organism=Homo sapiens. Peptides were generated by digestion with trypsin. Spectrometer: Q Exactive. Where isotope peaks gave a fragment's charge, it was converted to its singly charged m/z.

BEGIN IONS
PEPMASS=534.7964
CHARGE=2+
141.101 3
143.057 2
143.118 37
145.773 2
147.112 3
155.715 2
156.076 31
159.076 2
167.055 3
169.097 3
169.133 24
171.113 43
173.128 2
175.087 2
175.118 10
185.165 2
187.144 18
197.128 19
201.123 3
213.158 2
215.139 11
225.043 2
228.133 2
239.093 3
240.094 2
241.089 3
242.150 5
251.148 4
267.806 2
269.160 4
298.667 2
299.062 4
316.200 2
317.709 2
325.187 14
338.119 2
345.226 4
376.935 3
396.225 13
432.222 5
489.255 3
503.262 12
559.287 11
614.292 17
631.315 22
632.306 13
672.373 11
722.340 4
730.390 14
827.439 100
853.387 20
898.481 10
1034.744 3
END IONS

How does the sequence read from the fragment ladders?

The 2+ precursor at m/z 534.7964 corresponds to a neutral mass of 1067.578 Da.

Reading the y ions from the C-terminus, with water plus a proton (19.018) as the start:
y1 156.076: +137.058 = H
y2 269.160: +113.084 = L/I
y3 432.222: +163.062 = Y
y4 503.262: +71.040 = A
y5 631.315: +128.053 = Q
y6 730.390: +99.075 = V
y7 827.439: +97.049 = P
y8 898.481: +71.042 = A
Interval from the last y ion to the full peptide (MH+): 170.10 = a gap, perhaps A + V, or G + L/I

b series read N-terminus first; origin at a proton (1.007):
b2 171.113: +170.106 = a gap, perhaps A + V, or G + L/I
b3 242.150: +71.037 = A

Partial sequence: {170.106}APVQAYLH. Each L may be isoleucine.

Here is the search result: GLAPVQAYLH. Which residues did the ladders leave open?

170.106 Da is GL, whose residues add up to 170.106.
Total: 1067.576 Da calculated, 1067.578 Da from the precursor.

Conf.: 99%
Peak annotations: 141.101 (int AP-CO); 143.118 (a2); 156.076 (y1); 169.097 (int AP); 169.133 (int PV-CO); 171.113 (b2); 197.128 (int PV); 228.133 (int VQ); 242.150 (b3); 251.148 (y2-H2O); 269.160 (y2); 325.187 (int PVQ); 396.225 (int APVQ); 432.222 (y3); 503.262 (y4); 559.287 (int PVQAY); 614.292 (y5-NH3); 631.315 (y5); 672.373 (int PVQAYL); 730.390 (y6); 827.439 (y7); 898.481 (y8)